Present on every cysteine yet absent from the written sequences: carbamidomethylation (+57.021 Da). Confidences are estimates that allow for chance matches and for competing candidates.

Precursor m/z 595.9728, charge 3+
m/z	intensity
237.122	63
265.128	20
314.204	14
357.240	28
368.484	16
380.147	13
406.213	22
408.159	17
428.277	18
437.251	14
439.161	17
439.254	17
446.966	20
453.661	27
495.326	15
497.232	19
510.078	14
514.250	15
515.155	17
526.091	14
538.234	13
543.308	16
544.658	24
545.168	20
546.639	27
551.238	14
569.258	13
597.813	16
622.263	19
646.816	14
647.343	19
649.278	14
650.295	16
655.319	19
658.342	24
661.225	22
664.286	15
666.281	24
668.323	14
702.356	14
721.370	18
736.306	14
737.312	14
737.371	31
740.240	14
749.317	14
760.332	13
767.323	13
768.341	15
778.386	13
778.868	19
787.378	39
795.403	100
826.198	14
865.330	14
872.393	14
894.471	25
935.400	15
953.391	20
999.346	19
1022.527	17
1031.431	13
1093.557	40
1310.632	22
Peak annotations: y5 (543.308), y6 +D (658.342), y7 +H (795.403), y8 +V (894.471), y9 +Q (1022.527), y10 +A (1093.557), y11 2+ +T (597.813), y12 2+ +D (655.319), y14 2+ +TY (787.378), b3 +LVT (314.204), y7-NH3 (778.386), y12-NH3 2+ (646.816), y14-NH3 2+ (778.868), internal TYD (380.147)
Sequence: LVTYDTAQVHDDAPLK (0.99)
Modified residues: none
Calculated mass: 1784.8945 Da
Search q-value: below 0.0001
Neutral mass: 1784.897 Da

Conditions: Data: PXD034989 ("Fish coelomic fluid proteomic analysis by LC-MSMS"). For digestion, trypsin was used. Data acquired on timsTOF Pro.